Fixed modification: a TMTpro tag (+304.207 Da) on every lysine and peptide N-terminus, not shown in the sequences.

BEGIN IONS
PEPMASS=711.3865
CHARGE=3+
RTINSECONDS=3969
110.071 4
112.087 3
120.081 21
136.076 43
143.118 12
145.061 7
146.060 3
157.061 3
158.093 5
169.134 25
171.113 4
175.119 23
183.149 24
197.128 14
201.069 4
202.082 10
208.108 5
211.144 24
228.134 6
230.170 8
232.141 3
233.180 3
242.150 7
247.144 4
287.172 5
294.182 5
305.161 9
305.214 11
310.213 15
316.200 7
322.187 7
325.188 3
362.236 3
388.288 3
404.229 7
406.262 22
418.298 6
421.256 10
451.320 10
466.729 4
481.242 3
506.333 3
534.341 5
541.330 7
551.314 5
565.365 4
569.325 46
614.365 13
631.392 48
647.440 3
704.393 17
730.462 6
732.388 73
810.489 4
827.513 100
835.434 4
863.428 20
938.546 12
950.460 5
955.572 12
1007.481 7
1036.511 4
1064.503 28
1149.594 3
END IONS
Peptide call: TYYMSGGLQPVPIVFR - 99%
Molecular formula: C94[13C]7H155N21[15N]2O25S; Error: -3.9 ppm; Explained intensity: 90%; Bond coverage: 15 of 15; Protein match: Pyruvate dehydrogenase E1 component subunit beta, mitochondrial (PDHB, P11177); Observed mass: 2131.138 Da; Order taken from the database: none
Annotation: 112.087 [R-NH3 immonium], 120.081 [F immonium], 136.076 [Y immonium], 143.118 [internal GL-CO], 145.061 [internal SG], 158.093 [y1-NH3], 169.134 [internal PV-CO], 171.113 [internal GL], 175.119 [y1], 183.149 [internal PI-CO], 197.128 [internal PV], 202.082 [internal SGG], 211.144 [internal PI], 228.134 [internal GGL], 242.150 [internal LQ], 247.144 [internal VF], 294.182 [internal PVP], 305.161 [y2-NH3], 305.214 [cleaved tag], 310.213 [internal VPI], 316.200 [y5++], 322.187 [y2], 325.188 [internal QPV], 404.229 [y3-NH3], 406.262 [b1], 421.256 [y3], 506.333 [internal PVPIV], 534.341 [y4], 541.330 [a2], 551.314 [b2-H2O], 569.325 [b2], 614.365 [y5-NH3], 631.392 [y5], 704.393 [a3], 730.462 [y6], 732.388 [b3], 810.489 [y7-NH3], 827.513 [y7], 835.434 [a4], 863.428 [b4], 938.546 [y8-NH3], 950.460 [b5], 955.572 [y8], 1007.481 [b6], 1036.511 [a7], 1064.503 [b7]

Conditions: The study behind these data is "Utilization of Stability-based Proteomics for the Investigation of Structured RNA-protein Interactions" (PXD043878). Sample species: Homo sapiens. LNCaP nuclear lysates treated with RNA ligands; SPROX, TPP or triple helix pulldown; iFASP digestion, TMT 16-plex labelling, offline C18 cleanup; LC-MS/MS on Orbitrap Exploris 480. The sample: strain: LNCaP; material: nuclear lysate. Proteins were subjected to digestion with trypsin. How were the spectra acquired? On Orbitrap Exploris 480, using HCD.